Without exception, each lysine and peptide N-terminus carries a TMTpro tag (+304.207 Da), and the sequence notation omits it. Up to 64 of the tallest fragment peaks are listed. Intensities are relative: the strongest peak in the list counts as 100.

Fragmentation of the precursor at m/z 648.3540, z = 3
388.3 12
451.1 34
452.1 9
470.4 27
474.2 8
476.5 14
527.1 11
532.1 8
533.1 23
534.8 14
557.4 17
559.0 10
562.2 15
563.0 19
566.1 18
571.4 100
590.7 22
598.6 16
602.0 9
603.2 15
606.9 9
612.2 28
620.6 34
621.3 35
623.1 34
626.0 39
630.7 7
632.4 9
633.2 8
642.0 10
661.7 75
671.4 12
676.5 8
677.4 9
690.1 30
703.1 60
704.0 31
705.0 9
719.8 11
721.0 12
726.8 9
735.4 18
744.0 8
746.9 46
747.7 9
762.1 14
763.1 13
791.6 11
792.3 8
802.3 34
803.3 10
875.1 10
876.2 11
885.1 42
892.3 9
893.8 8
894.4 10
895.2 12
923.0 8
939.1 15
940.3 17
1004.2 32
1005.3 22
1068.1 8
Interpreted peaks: 470.4 (y8^2) | 474.2 (y4) | 532.1 (b2) | 534.8 (y9^2) | 571.4 (b7^2) | 602.0 (y5) | 621.3 (b8^2) | 642.0 (y11^2) | 671.4 (b9^2) | 703.1 (y6) | 704.0 (y6 isotope) | 735.4 (b10^2) | 762.1 (b4) | 792.3 (b11^2) | 802.3 (y7) | 803.3 (y7 isotope) | 885.1 (b13^2) | 1004.2 (b6) | 1005.3 (b6 isotope) | 1068.1 (y9)
Potential peptides: {"LNETIEHVTQLADR": 0.99}
PTMs: only the fixed ones | Monoisotopic mass: 1942.0444 Da | Cleavages seen: 11 of 13 | Residues whose order the peaks leave open: L1-N2, A12-D13

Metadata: Material from Bacillus phage SPO1 was analysed. Sample conditions: material: phage-infected cell lysate; extract: soluble protein after heat treatment (PISA); multiplexed conditions: buffer control, 3′3′-cGAMP 200 µM, 3′3′-cGG 200 µM; heat gradient 48–58 °C. Cleaved with trypsin. How were the spectra acquired? On Orbitrap Eclipse, using CID. Low-resolution MS/MS; allow 0.5 m/z on fragment masses.